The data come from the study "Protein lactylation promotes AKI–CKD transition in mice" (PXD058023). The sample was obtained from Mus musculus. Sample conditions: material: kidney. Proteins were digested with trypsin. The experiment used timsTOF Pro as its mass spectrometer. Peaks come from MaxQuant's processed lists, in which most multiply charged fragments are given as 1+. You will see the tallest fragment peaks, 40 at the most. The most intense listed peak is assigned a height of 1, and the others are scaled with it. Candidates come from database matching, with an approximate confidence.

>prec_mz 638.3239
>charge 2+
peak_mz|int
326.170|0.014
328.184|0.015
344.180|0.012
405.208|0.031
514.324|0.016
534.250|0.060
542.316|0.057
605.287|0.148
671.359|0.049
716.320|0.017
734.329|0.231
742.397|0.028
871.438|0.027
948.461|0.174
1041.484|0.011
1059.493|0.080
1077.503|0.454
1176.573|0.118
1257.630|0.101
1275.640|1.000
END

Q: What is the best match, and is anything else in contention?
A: VVEK(+86.04)EAETER (90%)

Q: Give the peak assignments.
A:
326.17 → EK(+86.04)-H2O internal
328.18 → b_3
344.18 → EK(+86.04) internal
405.21 → y_3
514.32 → a_4
534.25 → y_4
542.32 → b_4
605.29 → y_5
671.36 → b_5
716.32 → y_6-H2O
734.33 → y_6
742.40 → b_6
871.44 → b_7
948.46 → y_7
1059.49 → y_8-H2O
1077.50 → y_8
1176.57 → y_9
1275.64 → prec

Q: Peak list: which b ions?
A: b3, b4, b5, b6 and b7.

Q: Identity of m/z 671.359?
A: At m/z 671.359 the ion is b_5, which denotes the first 5 residues (VVEKE), charge 1+.